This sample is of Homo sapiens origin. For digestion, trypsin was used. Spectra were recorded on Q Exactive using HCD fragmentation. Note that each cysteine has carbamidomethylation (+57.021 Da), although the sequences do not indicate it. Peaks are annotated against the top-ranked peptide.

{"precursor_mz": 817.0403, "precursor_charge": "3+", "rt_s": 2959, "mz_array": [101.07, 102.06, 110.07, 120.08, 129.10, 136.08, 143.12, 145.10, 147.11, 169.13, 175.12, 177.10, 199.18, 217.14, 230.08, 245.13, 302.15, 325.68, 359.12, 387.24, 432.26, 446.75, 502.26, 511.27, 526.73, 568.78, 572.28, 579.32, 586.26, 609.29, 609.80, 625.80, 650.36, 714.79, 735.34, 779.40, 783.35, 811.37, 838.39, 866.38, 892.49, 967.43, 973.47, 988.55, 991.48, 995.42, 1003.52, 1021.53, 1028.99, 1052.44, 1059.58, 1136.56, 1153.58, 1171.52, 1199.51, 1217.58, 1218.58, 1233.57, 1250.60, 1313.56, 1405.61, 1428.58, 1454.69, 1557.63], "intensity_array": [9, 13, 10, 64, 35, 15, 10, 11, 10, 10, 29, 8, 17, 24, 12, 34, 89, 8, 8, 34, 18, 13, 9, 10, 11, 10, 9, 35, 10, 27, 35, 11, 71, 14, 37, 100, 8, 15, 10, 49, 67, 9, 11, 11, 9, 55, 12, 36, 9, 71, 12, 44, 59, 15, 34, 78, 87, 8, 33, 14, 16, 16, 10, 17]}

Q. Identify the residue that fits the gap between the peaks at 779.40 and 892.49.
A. That is a gap of 113.09, so it matches leucine or isoleucine (L/I) (residue mass 113.08).

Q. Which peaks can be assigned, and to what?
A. 175.12 [y1], 432.26 [y3], 579.32 [y4], 650.36 [y5], 325.68 [y5 2+], 779.40 [y6], 892.49 [y7], 446.75 [y7 2+], 1021.53 [y8], 511.27 [y8 2+], 1136.56 [y9], 568.78 [y9 2+], 1250.60 [y10], 625.80 [y10 2+], 1454.69 [y12], 572.28 [b5], 735.34 [b6], 866.38 [b7], 995.42 [b8], 1052.44 [b9], 526.73 [b9 2+], 1199.51 [b10], 1313.56 [b11], 1428.58 [b12], 714.79 [b12 2+], 1557.63 [b13], 1003.52 [y8-H2O], 502.26 [y8-H2O 2+], 1233.57 [y10-NH3], 145.10 [a2], 838.39 [a7], 967.43 [a8], 1171.52 [a10], 811.37 [p-NH3 3+], 230.08 [internal ND], 359.12 [internal NDE], 101.07 [immonium Q], 102.06 [immonium E], 120.08 [immonium F], 136.08 [immonium Y]

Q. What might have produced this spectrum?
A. TADRQYMEGFNDELEAFKER
Confidence in the match: near certain, 99%

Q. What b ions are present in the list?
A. b5, b6, b7, b8, b9, b10, b11, b12 and b13.

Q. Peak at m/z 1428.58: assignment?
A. m/z 1428.58, ion b12, the first 12 residues (TADRQYMEGFND), charge 1+.

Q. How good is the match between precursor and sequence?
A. Error -1.0 ppm vs. calculated m/z 817.0411.

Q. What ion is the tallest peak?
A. That's y6 at m/z 779.40, in other words the last 6 residues (EAFKER), charge 1+.